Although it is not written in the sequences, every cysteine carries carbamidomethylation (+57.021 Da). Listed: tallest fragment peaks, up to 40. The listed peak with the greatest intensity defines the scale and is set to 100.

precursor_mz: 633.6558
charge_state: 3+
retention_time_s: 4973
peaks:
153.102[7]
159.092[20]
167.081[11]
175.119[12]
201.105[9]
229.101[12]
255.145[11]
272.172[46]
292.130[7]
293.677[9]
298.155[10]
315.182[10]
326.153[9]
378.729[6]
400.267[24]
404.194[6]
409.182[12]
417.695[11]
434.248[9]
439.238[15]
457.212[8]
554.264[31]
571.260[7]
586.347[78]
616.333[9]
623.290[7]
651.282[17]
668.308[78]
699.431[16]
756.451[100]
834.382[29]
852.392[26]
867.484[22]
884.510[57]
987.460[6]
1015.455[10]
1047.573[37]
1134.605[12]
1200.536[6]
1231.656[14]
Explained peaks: immonium W 159.092, y1 175.119, int(PM-CO) 201.105, int(PM) 229.101, y2-NH3 255.145, y2 272.172, int(YQ) 292.130, y4++ 293.677, a3 298.155, int(WK) 315.182, b3 326.153, y6++ 378.729, y3 400.267, y7-NH3++ 434.248, b4 439.238, int(PMID) 457.212, b5 554.264, y4 586.347, y10++ 616.333, b6-NH3 651.282, b6 668.308, y5 699.431, y6 756.451, b8-H2O 834.382, b8 852.392, y7-NH3 867.484, y7 884.510, a9 987.460, b9 1015.455, y8 1047.573, y9 1134.605, b11 1200.536, y10 1231.656
Peptide matches:
* PPMIDNPSYQGIWKPR (prob. 0.99)
Chemical formula: C87H131N23O23S; Bond coverage: 13 of 15; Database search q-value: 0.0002; Protein's organism: Homo sapiens

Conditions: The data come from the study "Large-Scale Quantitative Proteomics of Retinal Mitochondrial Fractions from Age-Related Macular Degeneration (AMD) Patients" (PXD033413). Sample origin: Homo sapiens. Conditions of this sample: material: retinal pigment epithelium, organelle-enriched fraction; clinical group: early AMD (Minnesota Grading System stage 2). Enzyme: trypsin. The mass spectrometer used for acquisition was Orbitrap Fusion Lumos.